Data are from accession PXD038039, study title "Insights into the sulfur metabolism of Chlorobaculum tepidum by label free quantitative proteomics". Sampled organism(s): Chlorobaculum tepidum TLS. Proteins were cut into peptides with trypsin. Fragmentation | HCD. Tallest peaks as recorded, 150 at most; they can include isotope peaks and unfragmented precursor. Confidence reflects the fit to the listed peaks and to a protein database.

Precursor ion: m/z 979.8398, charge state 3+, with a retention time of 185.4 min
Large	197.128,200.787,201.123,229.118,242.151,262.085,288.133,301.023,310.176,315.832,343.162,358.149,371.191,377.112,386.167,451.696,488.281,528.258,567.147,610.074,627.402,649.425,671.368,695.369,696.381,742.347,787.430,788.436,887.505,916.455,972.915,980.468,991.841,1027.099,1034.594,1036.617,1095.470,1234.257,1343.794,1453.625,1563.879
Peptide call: DLNM(ox)DSLVYGHLGYPVLQAADILLYK (prob. 0.90)
Modified residues: oxidation on M4 | Theoretical neutral mass: 2936.4994 Da | Precursor mass error: -0.6 ppm | Cleavages seen: 7 of 25 | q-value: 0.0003 | Protein: Tryptophan--tRNA ligase (trpS, Q8KGF5) | Neutral mass: 2936.498 Da | Residues whose order the peaks leave open: D1-L2, M4-L12, G13-Y14, P15-L17, Q18-D21, Y25-K26
Labelled peaks: a2 = 201.123, b2 = 229.118, y2 = 310.176, b3 = 343.162, internal YGH = 358.149, internal AADI = 371.191, internal NM(ox)D = 377.112, internal QAAD = 386.167, y5 = 649.425, y9 = 1034.594, y12 = 1343.794, y14 = 1563.879